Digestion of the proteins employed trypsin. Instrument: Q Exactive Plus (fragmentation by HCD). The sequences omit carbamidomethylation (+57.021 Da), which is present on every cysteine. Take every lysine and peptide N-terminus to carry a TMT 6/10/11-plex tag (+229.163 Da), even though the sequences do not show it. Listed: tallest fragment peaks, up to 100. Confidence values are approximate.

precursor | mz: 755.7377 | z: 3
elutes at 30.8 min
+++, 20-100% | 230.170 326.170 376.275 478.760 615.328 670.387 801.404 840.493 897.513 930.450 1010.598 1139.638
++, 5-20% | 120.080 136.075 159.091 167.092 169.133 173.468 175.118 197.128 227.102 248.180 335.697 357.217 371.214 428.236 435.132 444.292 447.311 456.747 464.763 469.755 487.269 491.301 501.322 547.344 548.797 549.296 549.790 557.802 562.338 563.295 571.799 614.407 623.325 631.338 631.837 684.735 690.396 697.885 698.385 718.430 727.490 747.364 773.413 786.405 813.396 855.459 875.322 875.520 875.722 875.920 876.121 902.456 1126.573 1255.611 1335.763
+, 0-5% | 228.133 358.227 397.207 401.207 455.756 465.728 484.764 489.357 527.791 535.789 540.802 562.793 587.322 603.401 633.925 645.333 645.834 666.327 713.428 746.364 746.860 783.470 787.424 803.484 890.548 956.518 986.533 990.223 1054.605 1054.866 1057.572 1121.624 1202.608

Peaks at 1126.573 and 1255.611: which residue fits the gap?
Between the peaks lies a gap of 129.038, matching glutamate (E), for which the residue mass is 129.043.

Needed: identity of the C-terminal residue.
Arginine, symbol R.

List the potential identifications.
QEQWEPVELGGLPEVAVR (99%)

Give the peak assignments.
159.091	immonium W
175.118	y1
228.133	internal LGG
230.170	whole tag
326.170	internal EPV
335.697	y6++
358.227	b1
397.207	internal GLPE
444.292	y4
487.269	b2
615.328	b3
670.387	y6
773.413	a4
783.470	y7
801.404	b4
840.493	y8
897.513	y9
902.456	a5
930.450	b5
1010.598	y10
1121.624	y11-H2O
1126.573	b7
1139.638	y11
1255.611	b8
1335.763	y13
Looks chimeric with: EIDAQLSAFEQIQADK [z=3] - y1 376.275, y2 491.301, y3 562.338, b3 587.322, y4 690.396, y5 803.484, b7 986.533, b8 1057.572